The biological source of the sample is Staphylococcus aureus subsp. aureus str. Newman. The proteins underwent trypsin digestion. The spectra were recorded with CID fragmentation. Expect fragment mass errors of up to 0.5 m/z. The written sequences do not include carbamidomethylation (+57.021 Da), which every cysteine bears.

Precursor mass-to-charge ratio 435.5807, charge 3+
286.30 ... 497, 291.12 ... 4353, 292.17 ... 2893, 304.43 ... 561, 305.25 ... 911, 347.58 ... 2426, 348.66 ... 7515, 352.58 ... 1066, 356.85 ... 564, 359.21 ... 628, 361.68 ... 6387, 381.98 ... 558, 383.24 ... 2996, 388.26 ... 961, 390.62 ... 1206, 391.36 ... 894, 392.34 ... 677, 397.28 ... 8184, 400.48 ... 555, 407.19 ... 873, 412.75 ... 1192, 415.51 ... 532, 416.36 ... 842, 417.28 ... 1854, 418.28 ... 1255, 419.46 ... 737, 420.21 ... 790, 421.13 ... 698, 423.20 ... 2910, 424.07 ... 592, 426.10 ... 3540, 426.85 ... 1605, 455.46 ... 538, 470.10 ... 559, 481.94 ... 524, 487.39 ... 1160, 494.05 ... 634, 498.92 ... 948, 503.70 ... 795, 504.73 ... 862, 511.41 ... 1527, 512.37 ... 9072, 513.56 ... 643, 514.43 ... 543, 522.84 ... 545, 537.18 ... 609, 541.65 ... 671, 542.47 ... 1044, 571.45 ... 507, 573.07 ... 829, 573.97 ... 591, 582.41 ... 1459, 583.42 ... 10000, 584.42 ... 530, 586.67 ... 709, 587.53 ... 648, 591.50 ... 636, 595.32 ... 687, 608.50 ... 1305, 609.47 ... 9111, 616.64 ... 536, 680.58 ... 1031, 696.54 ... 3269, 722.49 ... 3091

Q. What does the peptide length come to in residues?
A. Length: 11 residues.

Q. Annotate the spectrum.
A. 512.37 y4; 583.42 y5 +A; 696.54 y6 +I; 348.66 y6++; 504.73 y9++ +TPI; 609.47 b5; 305.25 b5++; 722.49 b6 +I; 361.68 b6++; 397.28 b7++ +A; 426.10 b8++ +G; 513.56 y4 13C; 584.42 y5 13C

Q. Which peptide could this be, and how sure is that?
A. MR(+10.01)TPIIAGNWK(+8.01) (prob. 98%)

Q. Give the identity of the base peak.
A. m/z 583.42: y5, the last 5 residues (AGNWK), charge 1+.

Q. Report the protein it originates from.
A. Triosephosphate isomerase (tpiA, A6QF83), residues 1 to 11.